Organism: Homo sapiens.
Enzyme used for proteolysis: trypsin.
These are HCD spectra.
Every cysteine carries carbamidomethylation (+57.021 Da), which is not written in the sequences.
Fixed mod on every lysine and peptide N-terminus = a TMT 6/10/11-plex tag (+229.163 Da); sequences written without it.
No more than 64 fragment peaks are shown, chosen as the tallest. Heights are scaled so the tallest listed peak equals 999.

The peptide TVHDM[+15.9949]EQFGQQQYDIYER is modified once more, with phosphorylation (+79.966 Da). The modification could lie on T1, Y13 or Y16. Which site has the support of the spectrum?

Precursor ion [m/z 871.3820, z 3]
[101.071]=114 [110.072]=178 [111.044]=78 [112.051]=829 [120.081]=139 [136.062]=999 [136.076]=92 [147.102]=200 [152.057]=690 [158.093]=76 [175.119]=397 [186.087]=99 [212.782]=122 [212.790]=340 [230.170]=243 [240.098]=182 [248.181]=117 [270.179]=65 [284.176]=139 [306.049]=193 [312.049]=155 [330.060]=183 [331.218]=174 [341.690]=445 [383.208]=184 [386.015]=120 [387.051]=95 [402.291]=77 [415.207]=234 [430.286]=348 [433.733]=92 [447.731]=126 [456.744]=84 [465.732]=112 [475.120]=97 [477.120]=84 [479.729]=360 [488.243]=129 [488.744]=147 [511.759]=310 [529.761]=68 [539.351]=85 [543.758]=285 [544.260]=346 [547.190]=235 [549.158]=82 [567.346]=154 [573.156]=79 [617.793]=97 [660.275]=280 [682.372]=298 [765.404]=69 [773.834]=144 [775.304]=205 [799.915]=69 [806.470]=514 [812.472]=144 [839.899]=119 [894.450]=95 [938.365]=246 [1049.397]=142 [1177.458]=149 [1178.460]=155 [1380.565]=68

The site turns out to be Y16: TVHDM[+15.9949]EQFGQQQYDIY[+79.9663]ER. A fit to y(3)+ at 547.190, y(4)+ at 660.275 and y(5)+ at 775.304 is obtained with Y16 and not with Y13. The ion evidence from b(4)++ at 341.690, b(2)+ at 430.286 and b(6)++ at 479.729 matches a modified Y16 and not a modification on T1.

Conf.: 99%
Fragment annotation:
341.690 b(4)++
175.119 y(1)+
479.729 b(6)++
430.286 b(2)+
544.260 b(7)++ isotope
682.372 b(4)+
543.758 b(7)++
660.275 y(4)+
938.365 y(6)+
230.170 intact tag
547.190 y(3)+
415.207 b(5)++
775.304 y(5)+
110.072 imm H
331.218 b(1)+
1178.460 y(8)-NH3+ isotope
567.346 b(3)+
1177.458 y(8)-NH3+
1049.397 y(7)-NH3+
120.081 imm F
284.176 b(3)++
101.071 imm Q
894.450 b(6)-CH4SO+
136.076 imm Y
539.351 a(3)+
402.291 a(2)+
158.093 y(1)-NH3+